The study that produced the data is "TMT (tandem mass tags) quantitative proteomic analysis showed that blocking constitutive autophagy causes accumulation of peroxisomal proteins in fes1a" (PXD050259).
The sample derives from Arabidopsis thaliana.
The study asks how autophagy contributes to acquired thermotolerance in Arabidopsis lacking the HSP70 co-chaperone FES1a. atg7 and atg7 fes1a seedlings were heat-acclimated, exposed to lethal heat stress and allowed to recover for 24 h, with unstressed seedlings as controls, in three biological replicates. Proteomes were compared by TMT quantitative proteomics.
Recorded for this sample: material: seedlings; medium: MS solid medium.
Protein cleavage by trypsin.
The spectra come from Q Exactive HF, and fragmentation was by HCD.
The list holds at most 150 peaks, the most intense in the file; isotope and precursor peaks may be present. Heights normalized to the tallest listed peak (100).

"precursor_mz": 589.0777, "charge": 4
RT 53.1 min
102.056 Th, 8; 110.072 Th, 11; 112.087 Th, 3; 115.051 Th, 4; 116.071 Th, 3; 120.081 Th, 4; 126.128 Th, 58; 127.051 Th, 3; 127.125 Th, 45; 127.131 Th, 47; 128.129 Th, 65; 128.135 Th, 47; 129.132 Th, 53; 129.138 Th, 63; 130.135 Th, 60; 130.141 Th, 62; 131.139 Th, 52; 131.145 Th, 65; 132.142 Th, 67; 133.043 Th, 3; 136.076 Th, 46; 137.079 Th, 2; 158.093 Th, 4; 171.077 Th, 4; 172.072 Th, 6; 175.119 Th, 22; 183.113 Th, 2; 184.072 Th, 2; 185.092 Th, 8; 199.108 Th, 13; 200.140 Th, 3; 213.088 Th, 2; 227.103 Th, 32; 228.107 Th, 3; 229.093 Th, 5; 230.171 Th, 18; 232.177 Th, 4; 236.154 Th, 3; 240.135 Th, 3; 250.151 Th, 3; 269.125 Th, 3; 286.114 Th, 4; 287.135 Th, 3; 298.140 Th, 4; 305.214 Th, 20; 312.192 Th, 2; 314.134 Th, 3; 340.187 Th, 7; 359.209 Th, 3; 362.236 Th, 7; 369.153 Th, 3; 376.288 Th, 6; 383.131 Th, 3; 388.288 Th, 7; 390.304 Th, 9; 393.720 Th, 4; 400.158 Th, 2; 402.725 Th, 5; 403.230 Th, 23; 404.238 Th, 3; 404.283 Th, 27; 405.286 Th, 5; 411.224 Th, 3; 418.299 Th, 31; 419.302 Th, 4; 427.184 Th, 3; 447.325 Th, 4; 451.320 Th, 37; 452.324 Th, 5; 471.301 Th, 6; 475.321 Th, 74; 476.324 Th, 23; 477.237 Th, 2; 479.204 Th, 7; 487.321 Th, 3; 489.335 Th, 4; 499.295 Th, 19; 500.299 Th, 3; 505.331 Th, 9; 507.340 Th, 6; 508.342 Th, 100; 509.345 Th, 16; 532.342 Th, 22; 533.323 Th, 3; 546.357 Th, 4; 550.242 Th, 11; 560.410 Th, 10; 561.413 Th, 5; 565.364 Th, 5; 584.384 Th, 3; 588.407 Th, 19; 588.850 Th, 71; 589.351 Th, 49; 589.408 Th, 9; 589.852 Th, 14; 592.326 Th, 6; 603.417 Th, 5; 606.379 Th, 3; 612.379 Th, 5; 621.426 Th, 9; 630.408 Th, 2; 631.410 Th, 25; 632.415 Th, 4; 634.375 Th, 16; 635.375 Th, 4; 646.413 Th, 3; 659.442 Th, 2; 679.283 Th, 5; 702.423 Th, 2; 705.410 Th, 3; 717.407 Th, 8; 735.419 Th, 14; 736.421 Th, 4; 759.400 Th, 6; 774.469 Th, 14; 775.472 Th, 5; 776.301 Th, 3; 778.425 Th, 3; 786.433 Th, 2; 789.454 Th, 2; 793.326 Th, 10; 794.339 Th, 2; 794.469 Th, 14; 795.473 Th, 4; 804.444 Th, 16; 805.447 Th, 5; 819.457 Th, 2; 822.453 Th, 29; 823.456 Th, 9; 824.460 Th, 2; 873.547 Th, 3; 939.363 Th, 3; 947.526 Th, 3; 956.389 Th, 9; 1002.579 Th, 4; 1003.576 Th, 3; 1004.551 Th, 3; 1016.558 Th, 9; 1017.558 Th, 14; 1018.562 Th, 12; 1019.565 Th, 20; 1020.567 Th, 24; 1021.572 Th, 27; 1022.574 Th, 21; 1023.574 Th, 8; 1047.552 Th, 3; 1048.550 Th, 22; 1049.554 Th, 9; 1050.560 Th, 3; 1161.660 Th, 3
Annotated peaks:
102.06 immonium E
126.13 reporter ion
127.13 reporter ion
127.13 reporter ion
128.13 reporter ion
128.14 reporter ion
129.13 reporter ion
129.14 reporter ion
130.14 reporter ion
130.14 reporter ion
131.14 reporter ion
131.15 reporter ion
132.14 reporter ion
172.07 int. GGG
229.09 int. GGN
286.11 int. GGGN
287.14 int. ATGG
305.21 intact tag
314.13 int. SPE
340.19 int. PEI
390.30 a1
411.22 int. PEIA
418.30 b1
419.30 b1 iso1
451.32 y1
452.32 y1 iso1
487.32 b2-H2O
505.33 b2
508.34 y2
509.35 y2 iso1
603.42 y3-H2O
606.38 a3
621.43 y3
634.38 b3
635.38 b3 iso1
717.41 b4-H2O
735.42 b4
736.42 b4 iso1
804.44 b5-H2O
805.45 b5-H2O iso1
822.45 b5
823.46 b5 iso1
824.46 b5 iso2
1020.57 y9
1021.57 y9 iso1
1022.57 y9 iso2
1023.57 y9 iso3
1048.55 b7
1049.55 b7 iso1
1050.56 b7 iso2
Best candidate: [+304.2071]-ISETSPEIATGGGGGNIGK[+304.2071]
Match confidence: 0.99
Modified residues: a TMTpro tag on the N-terminus and a TMTpro tag on K19 | Elemental formula: C88[13C]14H171N23[15N]4O35 | Matched intensity: 57% | Backbone bonds with an ion: 10 of 18 | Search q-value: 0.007 | Measured neutral mass: 2352.282 Da | Order taken from the database: P6-E7, I8-T10, G11-N16